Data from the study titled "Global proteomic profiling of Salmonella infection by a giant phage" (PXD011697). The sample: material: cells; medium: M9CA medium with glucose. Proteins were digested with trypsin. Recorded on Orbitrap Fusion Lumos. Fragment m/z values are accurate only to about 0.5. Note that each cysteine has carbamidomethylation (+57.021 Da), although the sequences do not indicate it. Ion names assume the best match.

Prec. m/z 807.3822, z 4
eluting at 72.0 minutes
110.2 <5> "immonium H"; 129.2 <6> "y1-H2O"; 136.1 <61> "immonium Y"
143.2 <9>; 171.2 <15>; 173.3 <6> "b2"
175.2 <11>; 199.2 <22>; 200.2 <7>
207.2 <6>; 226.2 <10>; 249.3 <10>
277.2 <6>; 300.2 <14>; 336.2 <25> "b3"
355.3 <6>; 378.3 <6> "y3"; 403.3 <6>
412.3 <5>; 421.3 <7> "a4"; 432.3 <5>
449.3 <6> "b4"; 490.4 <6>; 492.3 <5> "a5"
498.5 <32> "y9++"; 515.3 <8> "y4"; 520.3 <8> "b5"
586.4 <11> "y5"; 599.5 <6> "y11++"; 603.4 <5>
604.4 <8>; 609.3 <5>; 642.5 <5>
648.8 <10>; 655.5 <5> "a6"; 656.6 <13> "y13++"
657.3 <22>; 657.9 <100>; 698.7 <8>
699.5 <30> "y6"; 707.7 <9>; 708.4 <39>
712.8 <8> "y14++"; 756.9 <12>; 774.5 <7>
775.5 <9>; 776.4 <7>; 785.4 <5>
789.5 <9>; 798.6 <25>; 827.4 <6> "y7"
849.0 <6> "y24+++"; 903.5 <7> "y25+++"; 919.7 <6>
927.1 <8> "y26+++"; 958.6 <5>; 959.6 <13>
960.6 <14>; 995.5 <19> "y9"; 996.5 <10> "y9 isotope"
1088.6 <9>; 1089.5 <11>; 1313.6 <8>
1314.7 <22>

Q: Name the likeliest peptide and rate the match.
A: GDYLAYSEEEHPVALQLGGSDPAQLAHCAK
P(correct): 99%
Runners-up: -

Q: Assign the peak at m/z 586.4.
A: The ion observed at m/z 586.4 is y5. It represents the last 5 residues (AHCAK), charge 1+.

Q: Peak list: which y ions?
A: y3, y4, y5, y6, y7, y9, y11, y13, y14, y24, y25 and y26.